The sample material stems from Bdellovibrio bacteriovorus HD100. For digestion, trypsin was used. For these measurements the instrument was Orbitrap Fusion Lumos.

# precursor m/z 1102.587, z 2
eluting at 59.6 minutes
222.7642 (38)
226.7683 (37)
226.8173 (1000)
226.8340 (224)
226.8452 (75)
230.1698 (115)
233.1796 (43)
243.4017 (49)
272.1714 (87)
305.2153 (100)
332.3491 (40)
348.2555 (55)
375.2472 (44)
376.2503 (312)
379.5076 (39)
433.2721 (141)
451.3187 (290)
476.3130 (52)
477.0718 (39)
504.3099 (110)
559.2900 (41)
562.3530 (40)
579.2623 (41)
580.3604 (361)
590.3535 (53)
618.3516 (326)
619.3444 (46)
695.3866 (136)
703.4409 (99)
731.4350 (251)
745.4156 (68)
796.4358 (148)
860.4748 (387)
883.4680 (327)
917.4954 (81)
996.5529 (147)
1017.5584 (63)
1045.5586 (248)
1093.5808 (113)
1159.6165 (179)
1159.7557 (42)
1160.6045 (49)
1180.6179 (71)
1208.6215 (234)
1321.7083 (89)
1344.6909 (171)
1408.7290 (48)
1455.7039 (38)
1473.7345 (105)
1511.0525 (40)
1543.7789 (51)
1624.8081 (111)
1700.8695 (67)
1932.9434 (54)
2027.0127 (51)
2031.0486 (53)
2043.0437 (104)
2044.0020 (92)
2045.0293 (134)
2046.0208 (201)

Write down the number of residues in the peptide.
Length: 15 residues.

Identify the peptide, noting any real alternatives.
[TMTpro]-AGANIEGQYLSTDEK[TMTpro] - 99%

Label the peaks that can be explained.
305.2153 [intact tag]; 348.2555 [a(1)+]; 376.2503 [b(1)+]; 433.2721 [b(2)+]; 451.3187 [y(1)+]; 476.3130 [a(3)+]; 504.3099 [b(3)+]; 562.3530 [y(2)-H2O+]; 580.3604 [y(2)+]; 590.3535 [a(4)+]; 618.3516 [b(4)+]; 695.3866 [y(3)+]; 703.4409 [a(5)+]; 731.4350 [b(5)+]; 796.4358 [y(4)+]; 860.4748 [b(6)+]; 883.4680 [y(5)+]; 917.4954 [b(7)+]; 996.5529 [y(6)+]; 1017.5584 [a(8)+]; 1045.5586 [b(8)+]; 1093.5808 [p-H2O++]; 1159.6165 [y(7)+]; 1180.6179 [a(9)+]; 1208.6215 [b(9)+]; 1321.7083 [b(10)+]; 1344.6909 [y(9)+]; 1408.7290 [b(11)+]; 1473.7345 [y(10)+]; 1624.8081 [b(13)+]; 1700.8695 [y(12)+]

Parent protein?
D-3-phosphoglycerate dehydrogenase (serA, Q6MJ91), residues 354 to 368.

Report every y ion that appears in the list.
y1, y2, y3, y4, y5, y6, y7, y9, y10 and y12.